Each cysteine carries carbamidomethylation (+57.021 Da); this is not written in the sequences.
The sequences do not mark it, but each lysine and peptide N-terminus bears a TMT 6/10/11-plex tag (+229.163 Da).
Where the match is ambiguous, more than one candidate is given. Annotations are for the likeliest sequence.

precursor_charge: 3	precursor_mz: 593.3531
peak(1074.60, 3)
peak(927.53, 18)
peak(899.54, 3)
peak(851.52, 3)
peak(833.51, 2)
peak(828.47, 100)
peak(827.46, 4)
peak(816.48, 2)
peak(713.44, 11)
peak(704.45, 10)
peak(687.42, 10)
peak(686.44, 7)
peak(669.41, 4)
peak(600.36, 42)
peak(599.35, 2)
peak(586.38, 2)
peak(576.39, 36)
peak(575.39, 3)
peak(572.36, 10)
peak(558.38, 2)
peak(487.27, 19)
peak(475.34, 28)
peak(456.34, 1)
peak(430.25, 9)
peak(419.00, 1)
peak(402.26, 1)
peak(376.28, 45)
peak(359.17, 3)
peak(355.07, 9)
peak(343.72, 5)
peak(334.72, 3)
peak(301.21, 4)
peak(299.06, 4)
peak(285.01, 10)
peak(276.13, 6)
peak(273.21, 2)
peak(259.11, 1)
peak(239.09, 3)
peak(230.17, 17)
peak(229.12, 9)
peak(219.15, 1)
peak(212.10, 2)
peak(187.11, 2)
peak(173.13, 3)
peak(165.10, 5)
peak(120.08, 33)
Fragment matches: 376.28 is y1 +K, 475.34 is y2 +V, 576.39 is y3 +T, 704.45 is y4 +Q, 851.52 is y5 +F, 301.21 is b1 +A, 430.25 is b2 +E, 487.27 is b3 +G, 600.36 is b4 +I, 713.44 is b5 +L, 828.47 is b6 +D, 927.53 is b7 +V, 1074.60 is b8 +F, 558.38 is y3-H2O, 686.44 is y4-H2O, 687.42 is y4-NH3, 343.72 is y4-H2O(2+), 833.51 is y5-H2O, 273.21 is a1, 402.26 is a2, 572.36 is a4, 899.54 is a7, 229.12 is internal LD, 276.13 is internal FQ, 120.08 is Imm-F, 230.17 is tag ion
Proposed peptides:
1) AEGILDVFQTVK	almost certain
Modified residues: only the fixed ones; Theoretical neutral mass: 1777.0391 Da; Cleavages seen: 11 of 11; Protein: Receptor-type tyrosine-protein phosphatase alpha (PTPRA, P18433); Organism: Homo sapiens

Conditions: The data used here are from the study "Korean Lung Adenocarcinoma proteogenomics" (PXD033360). The sample under study is from Homo sapiens. The sample: material: lung tissue; clinical group: never-smoker lung adenocarcinoma without EGFR or ALK alteration; extract: tryptic peptides, high-pH reversed-phase fraction, global proteome; fraction: 14. Digest: trypsin. Spectra were recorded on Q Exactive using HCD fragmentation.